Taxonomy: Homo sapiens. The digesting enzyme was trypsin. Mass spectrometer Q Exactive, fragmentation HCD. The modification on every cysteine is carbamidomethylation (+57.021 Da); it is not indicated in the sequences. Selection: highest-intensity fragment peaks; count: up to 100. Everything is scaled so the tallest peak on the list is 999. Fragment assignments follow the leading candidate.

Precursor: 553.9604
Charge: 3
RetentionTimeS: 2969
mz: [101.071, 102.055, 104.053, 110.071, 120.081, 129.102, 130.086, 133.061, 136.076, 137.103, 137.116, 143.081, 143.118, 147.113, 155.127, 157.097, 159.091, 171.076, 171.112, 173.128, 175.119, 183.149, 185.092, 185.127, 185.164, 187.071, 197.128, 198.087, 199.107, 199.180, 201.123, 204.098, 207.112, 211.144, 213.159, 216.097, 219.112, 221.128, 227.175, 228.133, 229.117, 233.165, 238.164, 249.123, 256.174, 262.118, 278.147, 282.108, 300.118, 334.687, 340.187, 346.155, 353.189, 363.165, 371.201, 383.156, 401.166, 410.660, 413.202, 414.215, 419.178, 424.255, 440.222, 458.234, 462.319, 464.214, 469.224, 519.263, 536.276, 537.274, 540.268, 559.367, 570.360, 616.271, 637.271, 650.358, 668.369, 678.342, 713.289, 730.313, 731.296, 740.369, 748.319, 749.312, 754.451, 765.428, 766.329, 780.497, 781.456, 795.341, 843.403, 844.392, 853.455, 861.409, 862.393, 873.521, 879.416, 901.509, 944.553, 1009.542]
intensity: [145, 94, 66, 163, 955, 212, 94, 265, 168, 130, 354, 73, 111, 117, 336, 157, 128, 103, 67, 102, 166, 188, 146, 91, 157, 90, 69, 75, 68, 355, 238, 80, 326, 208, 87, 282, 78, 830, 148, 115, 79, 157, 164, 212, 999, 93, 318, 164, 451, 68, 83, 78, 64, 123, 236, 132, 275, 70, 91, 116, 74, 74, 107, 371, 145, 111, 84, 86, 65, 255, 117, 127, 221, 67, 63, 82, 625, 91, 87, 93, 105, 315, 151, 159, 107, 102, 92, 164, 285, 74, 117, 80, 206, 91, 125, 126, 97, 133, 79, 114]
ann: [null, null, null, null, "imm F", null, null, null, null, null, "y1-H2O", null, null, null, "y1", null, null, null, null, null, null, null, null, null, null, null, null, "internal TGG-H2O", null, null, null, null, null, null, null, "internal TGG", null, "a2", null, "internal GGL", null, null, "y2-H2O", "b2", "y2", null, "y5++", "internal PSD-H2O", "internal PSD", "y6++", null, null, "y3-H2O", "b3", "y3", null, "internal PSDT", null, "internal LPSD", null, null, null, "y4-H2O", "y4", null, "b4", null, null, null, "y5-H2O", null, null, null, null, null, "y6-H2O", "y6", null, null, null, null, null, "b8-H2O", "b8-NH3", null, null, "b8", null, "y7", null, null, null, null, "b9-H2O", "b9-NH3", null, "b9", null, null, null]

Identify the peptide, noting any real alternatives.
TFNTSTGGLLLPSDTK[Label:13C(6)15N(2)] - very strong, 99%

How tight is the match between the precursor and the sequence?
The m/z calculates to 553.9608, so the error is -0.8 ppm.

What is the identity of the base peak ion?
m/z 256.174 corresponds to y2, i.e. the last 2 residues (TK), charge 1+.

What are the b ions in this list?
b2, b3, b4, b8 and b9.